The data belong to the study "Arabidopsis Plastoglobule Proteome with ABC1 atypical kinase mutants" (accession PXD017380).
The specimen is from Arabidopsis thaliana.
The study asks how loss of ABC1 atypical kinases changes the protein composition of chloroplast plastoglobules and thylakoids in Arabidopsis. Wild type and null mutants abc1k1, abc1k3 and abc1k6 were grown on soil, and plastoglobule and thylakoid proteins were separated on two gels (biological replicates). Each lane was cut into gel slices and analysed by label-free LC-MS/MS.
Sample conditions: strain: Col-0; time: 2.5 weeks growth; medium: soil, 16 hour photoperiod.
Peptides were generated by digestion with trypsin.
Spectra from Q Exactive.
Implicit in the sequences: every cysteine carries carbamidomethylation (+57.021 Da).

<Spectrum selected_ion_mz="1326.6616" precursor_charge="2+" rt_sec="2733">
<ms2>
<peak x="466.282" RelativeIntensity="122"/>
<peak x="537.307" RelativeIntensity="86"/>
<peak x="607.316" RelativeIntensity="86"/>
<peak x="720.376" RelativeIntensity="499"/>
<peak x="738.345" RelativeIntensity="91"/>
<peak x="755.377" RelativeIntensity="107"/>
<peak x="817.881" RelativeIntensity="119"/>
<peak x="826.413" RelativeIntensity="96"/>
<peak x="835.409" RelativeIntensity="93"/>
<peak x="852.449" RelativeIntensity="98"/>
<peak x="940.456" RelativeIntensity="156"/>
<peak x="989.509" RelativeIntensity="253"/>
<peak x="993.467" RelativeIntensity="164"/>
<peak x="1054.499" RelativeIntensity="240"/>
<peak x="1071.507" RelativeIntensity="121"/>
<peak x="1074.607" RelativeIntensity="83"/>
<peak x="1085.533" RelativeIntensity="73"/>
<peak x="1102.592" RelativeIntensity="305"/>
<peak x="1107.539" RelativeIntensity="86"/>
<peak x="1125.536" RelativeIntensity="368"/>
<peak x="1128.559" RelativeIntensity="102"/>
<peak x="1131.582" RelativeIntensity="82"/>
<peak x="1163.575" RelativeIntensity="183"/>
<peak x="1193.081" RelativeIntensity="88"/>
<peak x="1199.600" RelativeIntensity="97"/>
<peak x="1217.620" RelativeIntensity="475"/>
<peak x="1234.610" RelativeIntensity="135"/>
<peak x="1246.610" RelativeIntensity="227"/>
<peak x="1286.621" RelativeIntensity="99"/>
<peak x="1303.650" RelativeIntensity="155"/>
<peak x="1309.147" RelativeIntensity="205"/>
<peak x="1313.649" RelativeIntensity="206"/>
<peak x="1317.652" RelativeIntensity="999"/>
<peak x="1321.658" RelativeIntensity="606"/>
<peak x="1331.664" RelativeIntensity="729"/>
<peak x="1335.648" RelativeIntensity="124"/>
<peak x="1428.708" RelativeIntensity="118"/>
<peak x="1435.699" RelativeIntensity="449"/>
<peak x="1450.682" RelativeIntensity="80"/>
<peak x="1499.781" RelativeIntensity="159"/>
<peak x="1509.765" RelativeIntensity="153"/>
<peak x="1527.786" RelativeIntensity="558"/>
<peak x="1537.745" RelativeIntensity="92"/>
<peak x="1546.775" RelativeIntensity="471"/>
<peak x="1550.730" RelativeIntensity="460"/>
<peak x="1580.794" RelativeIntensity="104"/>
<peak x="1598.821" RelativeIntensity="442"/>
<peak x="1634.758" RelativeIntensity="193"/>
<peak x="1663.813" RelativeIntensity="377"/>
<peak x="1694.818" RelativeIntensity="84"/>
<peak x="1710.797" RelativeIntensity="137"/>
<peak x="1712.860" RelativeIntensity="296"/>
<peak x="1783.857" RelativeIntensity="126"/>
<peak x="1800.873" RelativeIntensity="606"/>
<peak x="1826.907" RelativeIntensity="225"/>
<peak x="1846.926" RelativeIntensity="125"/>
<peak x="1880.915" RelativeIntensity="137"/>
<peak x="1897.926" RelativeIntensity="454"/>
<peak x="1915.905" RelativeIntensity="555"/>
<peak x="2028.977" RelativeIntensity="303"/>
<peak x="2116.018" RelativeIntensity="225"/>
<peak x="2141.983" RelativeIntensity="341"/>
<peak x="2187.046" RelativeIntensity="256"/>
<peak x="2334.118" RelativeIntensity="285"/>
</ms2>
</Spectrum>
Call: GPLENLLDHLDNPVANNAW[+31.9898]AFATK, probability 90%
Modified residues: dioxidation on W19; Calculated monoisotopic mass: 2651.2980 Da; Precursor error: +4.0 ppm; Share of listed intensity explained: 71%; Cleavages seen: 18 of 23; From protein: Chlorophyll a-b binding protein 3, chloroplastic (LHCB3, Q9S7M0); Protein positions: 237-260; Order taken from the database: G1-L3, N5-L6, A22-K24
Assigned peaks: 537.307 y5; 607.316 b6-NH3; 738.345 y6-NH3; 755.377 y6; 826.413 y7; 852.449 b8; 940.456 y8; 989.509 b9; 1054.499 y9; 1102.592 b10; 1125.536 y10; 1128.559 y20^2; 1193.081 y21^2; 1199.600 b11-H2O; 1217.620 b11; 1303.650 y12-H2O; 1313.649 b12-H2O; 1317.652 precursor-H2O^2; 1321.658 y12; 1331.664 b12; 1428.708 b13; 1435.699 y13; 1499.781 a14; 1509.765 b14-H2O; 1527.786 b14; 1550.730 y14; 1598.821 b15; 1663.813 y15; 1712.860 b16; 1783.857 y16-NH3; 1800.873 y16; 1826.907 b17; 1880.915 b18-NH3; 1915.905 y17; 2028.977 y18; 2116.018 b19; 2187.046 b20; 2334.118 b21